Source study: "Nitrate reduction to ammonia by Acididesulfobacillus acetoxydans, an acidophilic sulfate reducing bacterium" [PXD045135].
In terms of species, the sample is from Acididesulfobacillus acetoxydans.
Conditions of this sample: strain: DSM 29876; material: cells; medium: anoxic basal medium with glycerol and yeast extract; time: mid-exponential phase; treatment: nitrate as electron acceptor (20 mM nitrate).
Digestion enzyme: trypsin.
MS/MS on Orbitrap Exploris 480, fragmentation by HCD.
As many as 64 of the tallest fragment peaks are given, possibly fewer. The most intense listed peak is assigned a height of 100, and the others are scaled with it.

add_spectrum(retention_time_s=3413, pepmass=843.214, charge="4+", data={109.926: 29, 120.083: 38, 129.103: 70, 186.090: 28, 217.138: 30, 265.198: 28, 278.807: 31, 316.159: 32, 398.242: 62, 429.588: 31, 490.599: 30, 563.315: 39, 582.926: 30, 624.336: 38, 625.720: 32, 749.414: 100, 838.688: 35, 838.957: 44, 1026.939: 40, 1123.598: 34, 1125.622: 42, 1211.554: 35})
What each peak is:
398.24 y4
1125.62 b10
563.32 b10²⁺
129.10 y1-H2O
838.69 precursor-H2O⁴⁺
838.96 precursor-NH3⁴⁺
120.08 imm F
Assignment: GRPKPVFDLDPTHALELIADMDKGLEIPGPK
Match confidence: low, 60%
Neutral mass: 3368.827 Da